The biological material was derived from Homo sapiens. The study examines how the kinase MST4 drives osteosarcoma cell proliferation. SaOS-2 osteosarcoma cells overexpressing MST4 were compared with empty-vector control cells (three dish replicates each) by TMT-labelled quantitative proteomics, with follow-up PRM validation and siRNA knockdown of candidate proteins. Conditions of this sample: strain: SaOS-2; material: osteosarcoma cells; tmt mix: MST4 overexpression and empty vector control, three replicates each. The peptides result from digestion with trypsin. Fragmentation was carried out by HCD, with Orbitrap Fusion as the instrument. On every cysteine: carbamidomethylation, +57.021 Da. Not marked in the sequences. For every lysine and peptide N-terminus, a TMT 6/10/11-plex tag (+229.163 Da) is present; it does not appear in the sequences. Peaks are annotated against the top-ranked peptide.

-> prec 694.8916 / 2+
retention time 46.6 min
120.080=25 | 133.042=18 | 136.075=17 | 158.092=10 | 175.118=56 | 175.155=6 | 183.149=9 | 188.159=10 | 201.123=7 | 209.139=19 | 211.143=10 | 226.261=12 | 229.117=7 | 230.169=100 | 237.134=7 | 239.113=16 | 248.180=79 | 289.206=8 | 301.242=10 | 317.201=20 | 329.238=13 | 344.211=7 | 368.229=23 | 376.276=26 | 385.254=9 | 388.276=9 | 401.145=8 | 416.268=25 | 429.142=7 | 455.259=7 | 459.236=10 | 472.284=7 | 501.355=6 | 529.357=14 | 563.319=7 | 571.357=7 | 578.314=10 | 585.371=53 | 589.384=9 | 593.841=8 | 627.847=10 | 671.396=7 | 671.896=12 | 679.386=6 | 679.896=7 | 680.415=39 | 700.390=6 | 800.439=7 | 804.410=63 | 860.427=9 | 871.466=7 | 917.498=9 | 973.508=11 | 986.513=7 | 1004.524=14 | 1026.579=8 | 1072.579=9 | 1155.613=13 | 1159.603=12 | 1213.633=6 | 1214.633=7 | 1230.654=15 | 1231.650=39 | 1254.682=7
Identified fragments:
133.042 imm C(cam)
158.092 y1-NH3
175.118 y1
230.169 intact tag
289.206 a1
317.201 b1
368.229 y3-NH3
385.254 y3
388.276 a2
416.268 b2
455.259 y4-NH3
472.284 y4
501.355 a3
529.357 b3
585.371 y5
700.390 y6
804.410 b5
860.427 y7
917.498 b6
973.508 y8
986.513 b7-H2O
1004.524 b7
1072.579 y9
Leading candidate: SVICDISPLR
Match confidence: very high, 99%
Mods: only the fixed ones; Chemical formula: C57[13C]4H106N15[15N]O18S; Calculated monoisotopic mass: 1387.7696 Da; Precursor error: -0.7 ppm; Explained intensity: 47%; From protein: Transcription factor 20 (TCF20, Q9UGU0); Protein's organism: Homo sapiens; Observed mass: 1387.769 Da